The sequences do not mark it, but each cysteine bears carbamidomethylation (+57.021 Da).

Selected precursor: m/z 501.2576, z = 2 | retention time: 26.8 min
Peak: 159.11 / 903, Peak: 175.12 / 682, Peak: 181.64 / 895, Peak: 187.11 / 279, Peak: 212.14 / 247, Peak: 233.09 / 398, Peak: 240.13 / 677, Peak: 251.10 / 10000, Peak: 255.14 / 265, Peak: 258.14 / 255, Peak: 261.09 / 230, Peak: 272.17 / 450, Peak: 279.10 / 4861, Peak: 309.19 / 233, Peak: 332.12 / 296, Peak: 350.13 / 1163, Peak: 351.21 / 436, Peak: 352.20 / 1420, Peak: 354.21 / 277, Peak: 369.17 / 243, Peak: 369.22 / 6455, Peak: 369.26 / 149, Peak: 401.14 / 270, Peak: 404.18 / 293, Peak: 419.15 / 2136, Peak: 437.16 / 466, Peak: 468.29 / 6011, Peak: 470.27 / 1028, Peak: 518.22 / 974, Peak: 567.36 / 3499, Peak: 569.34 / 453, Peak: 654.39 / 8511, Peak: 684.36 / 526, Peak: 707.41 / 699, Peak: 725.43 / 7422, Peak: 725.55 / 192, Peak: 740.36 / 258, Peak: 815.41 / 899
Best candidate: SVMDVPTPR
Posterior probability: 60%
Lower-ranked matches: SVMDVTPPR (30%)
The order of two neighbouring residues is in doubt.
Explained peaks for the first candidate:
Peak: 159.11 / 903 [a2], Peak: 175.12 / 682 [y1], Peak: 181.64 / 895 [?], Peak: 187.11 / 279 [b2], Peak: 212.14 / 247 [?], Peak: 233.09 / 398 [?], Peak: 240.13 / 677 [?], Peak: 251.10 / 10000 [?], Peak: 255.14 / 265 [y2-NH3], Peak: 258.14 / 255 [?], Peak: 261.09 / 230 [?], Peak: 272.17 / 450 [y2], Peak: 279.10 / 4861 [?], Peak: 309.19 / 233 [?], Peak: 332.12 / 296 [?], Peak: 350.13 / 1163 [?], Peak: 351.21 / 436 [?], Peak: 352.20 / 1420 [?], Peak: 354.21 / 277 [?], Peak: 369.17 / 243 [?], Peak: 369.22 / 6455 [?], Peak: 369.26 / 149 [?], Peak: 401.14 / 270 [?], Peak: 404.18 / 293 [?], Peak: 419.15 / 2136 [?], Peak: 437.16 / 466 [?], Peak: 468.29 / 6011 [?], Peak: 470.27 / 1028 [y4], Peak: 518.22 / 974 [?], Peak: 567.36 / 3499 [?], Peak: 569.34 / 453 [y5], Peak: 654.39 / 8511 [?], Peak: 684.36 / 526 [y6], Peak: 707.41 / 699 [?], Peak: 725.43 / 7422 [?], Peak: 725.55 / 192 [?], Peak: 740.36 / 258 [?], Peak: 815.41 / 899 [y7]

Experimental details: The sample derives from Saccharomyces cerevisiae. The study asks which proteins, especially retromer cargoes, accumulate in the vacuole when the retromer subunit Vps35 is missing. Vacuoles were isolated from wild-type and vps35 deletion budding yeast grown to stationary phase and compared by label-free proteomics. Sample details: strain: BY4741; material: isolated vacuoles; genotype: vps35 deletion; time: stationary phase. Digestion enzyme: trypsin. Instrument used: Orbitrap Eclipse. Fragmentation used: HCD.